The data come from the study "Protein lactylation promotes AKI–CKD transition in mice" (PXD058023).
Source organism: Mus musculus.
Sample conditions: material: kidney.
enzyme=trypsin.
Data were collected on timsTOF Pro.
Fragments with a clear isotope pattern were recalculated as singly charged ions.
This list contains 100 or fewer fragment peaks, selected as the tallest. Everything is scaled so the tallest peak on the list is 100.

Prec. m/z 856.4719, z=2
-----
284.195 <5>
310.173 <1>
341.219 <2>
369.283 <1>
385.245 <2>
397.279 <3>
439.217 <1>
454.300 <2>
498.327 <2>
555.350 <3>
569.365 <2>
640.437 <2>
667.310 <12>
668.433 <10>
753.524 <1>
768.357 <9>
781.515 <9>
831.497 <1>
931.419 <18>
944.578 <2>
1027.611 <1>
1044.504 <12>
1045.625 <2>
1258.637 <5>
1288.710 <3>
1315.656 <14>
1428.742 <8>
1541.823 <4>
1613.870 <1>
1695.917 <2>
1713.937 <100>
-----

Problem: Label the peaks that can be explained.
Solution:
ion	m/z
y2 +YK	310.17
y3 +E	439.22
y5 +PM	667.31
y6 +T	768.36
y7 +Y	931.42
y8 +I	1044.50
y9 +K[+86.0368]	1258.64
y10 +G	1315.66
y11 +I	1428.74
y12 +I	1541.82
b3 +VAI	284.20
b4 +I	397.28
b5 +G	454.30
b6 +K[+86.0368]	668.43
b7 +I	781.52
b8 +Y	944.58
b9 +T	1045.63
b9-H2O	1027.61
a4	369.28
a6	640.44
a7	753.52
int IGK[+86.0368]	385.25
int IIGK[+86.0368]	498.33

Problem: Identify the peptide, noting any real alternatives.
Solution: VAIIGK[+86.0368]IYTPMEYK - 0.90